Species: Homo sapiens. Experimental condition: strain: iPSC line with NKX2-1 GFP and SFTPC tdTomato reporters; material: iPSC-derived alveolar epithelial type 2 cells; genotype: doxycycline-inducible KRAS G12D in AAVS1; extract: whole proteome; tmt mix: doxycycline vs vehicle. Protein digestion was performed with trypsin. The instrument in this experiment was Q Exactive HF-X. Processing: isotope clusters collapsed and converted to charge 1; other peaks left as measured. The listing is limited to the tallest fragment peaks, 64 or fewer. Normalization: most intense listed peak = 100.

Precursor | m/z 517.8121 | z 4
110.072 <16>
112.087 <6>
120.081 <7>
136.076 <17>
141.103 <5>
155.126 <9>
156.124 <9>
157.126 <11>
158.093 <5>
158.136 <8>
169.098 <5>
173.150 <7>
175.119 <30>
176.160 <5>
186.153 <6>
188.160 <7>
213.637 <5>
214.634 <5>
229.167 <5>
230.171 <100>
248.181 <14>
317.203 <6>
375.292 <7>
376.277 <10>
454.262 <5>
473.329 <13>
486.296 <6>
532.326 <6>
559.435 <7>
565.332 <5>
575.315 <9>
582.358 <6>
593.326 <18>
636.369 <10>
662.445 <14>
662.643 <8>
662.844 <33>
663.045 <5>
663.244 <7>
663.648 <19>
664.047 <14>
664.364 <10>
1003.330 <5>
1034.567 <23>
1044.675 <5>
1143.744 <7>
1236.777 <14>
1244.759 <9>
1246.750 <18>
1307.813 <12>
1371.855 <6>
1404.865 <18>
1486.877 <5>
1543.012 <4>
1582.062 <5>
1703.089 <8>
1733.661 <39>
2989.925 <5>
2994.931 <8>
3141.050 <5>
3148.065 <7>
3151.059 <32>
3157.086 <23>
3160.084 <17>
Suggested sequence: SHK(+229.16)DEVVK(+229.16)IQSLAR
Certainty: 65%
Precursor neutral mass: 2067.219 Da
Matched peaks:
230.171 intact tag
175.119 y1
110.072 immonium H
1143.744 y8
582.358 b3
1371.855 y10
112.087 immonium R-NH3
214.634 y4-H2O^2+
1486.877 y11
565.332 b3-NH3
158.093 y1-NH3
1044.675 y7